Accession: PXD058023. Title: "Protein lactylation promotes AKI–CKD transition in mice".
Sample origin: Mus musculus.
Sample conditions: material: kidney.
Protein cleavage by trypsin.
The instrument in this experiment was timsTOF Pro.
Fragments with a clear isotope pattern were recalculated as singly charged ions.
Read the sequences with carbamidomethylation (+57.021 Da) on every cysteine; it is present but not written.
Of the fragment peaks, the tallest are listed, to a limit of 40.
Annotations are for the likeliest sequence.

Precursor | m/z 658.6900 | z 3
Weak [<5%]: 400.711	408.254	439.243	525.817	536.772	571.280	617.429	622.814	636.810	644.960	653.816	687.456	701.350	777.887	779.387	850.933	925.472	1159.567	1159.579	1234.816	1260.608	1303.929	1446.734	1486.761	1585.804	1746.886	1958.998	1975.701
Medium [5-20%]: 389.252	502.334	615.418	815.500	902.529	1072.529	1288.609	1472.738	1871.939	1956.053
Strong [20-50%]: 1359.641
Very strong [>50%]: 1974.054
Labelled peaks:
mz,ion
389.25,y2
502.33,y3
615.42,y4
815.50,y6
408.25,y6²⁺
902.53,y7
1746.89,y15
925.47,b9
1072.53,b10
536.77,b10²⁺
1159.57,b11
1288.61,b12
1359.64,b13
1472.74,b14
1585.80,b15
571.28,b11-H2O²⁺
1260.61,a12
1974.05,prec
Ranked matches:
1. VKPAPDETSFSEALLK(hib)R, 90%
Mods: hydroxyisobutyrylation on K16
Molecular formula: C88H144N22O29
Explained intensity: 82%
Cleavages seen: 8 of 16
Residues whose order the peaks leave open: V1-K2, P3-S9, K16-R17